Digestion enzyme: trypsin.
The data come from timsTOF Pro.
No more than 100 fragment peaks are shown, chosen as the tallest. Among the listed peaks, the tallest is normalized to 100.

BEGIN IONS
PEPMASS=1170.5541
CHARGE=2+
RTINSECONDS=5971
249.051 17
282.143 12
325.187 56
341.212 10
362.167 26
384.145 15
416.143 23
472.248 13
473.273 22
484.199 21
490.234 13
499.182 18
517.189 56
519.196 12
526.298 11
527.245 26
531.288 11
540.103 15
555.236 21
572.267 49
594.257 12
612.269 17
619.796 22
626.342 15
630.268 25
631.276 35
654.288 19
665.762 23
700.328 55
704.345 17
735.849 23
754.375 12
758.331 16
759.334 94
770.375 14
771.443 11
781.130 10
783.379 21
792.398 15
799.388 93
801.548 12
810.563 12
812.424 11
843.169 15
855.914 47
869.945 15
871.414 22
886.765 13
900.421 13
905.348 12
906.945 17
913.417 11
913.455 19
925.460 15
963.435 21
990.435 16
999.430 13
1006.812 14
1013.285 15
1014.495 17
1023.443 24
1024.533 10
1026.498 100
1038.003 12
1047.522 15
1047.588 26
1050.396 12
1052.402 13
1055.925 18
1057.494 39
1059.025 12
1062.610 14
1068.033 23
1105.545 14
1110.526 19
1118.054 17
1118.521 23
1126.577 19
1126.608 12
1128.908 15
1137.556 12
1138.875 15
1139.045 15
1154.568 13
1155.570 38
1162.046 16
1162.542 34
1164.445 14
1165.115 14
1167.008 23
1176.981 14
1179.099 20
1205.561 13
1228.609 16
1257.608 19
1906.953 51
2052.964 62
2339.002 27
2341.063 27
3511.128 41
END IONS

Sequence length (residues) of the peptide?
Residues: 20.

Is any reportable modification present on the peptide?
Reportable modification: yes; oxidation on M18.

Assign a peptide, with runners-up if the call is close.
DGTGQIQVNIQEWLQLTM(+15.99)YS
Conf.: 0.99
Also possible: none

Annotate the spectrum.
341.212 int IQV; 416.143 y3; 499.182 y4-H2O; 517.189 y4; 555.236 b6-NH3; 572.267 b6; 612.269 y5-H2O; 630.268 y5; 700.328 b7; 758.331 y6; 799.388 b8; 871.414 y7; 913.417 b9; 1026.498 b10; 1057.494 y8; 1126.577 a11; 1137.556 b11-NH3; 1154.568 b11; 1162.046 prec-NH3++; 1162.542 prec-NH3++ isotope; 1906.953 b17-H2O

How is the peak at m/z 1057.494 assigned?
The peak at m/z 1057.494 belongs to y8, i.e. the last 8 residues (WLQLTMYS), charge 1+.

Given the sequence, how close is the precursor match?
The theoretical value, m/z 1170.5625, yields a relative error of -7.1 ppm.